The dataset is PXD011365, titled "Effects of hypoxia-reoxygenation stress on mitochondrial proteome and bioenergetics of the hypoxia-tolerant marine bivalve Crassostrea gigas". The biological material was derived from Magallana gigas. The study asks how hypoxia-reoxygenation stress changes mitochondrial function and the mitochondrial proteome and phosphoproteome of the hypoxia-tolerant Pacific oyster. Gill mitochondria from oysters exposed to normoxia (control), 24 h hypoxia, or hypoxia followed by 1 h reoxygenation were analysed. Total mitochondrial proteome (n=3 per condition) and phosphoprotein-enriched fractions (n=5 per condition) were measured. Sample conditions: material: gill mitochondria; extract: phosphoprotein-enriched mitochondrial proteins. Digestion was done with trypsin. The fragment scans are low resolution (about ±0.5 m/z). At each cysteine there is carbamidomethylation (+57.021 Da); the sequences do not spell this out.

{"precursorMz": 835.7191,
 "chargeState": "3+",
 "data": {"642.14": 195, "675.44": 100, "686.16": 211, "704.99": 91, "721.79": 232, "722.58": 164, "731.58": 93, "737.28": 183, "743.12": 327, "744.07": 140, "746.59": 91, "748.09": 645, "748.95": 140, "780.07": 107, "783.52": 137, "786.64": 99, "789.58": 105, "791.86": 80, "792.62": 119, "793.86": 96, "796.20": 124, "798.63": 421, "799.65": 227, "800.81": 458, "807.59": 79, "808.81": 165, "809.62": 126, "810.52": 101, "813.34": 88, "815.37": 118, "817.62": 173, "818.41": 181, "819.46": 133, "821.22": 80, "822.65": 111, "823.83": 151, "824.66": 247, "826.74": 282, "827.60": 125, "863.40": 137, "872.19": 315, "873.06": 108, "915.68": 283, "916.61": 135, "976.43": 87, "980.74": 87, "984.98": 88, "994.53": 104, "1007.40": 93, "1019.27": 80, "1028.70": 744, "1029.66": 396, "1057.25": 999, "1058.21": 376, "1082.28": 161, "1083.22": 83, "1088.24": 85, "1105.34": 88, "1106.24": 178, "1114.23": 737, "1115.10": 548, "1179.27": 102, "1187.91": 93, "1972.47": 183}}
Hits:
#1 MFNGPESFTPDGHWNLGAASEIK (0.90)
Molecular formula: C112H161N29O35S
Mass error: -3.0 ppm
Share of listed intensity explained: 40%
Bonds covered: 10 of 22
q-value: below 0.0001
Neutral mass: 2504.135 Da
Stretches of unproven order: P5-E6, P10-D11, G12-L16, G17-K23
Annotation:
- y20(2+), 1057.25
- y19(2+), 1028.70
- y21(2+), 1114.23
- y14(2+), 748.09
- y15(2+), 798.63
- y21(3+), 743.12
- y16(2+), 872.19
- y17(2+), 915.68
- y19(3+), 686.16
- y12(2+), 642.14
- y15-H2O(2+), 789.58
- y7, 675.44
- y22(2+), 1187.91
- y19-H2O(2+), 1019.27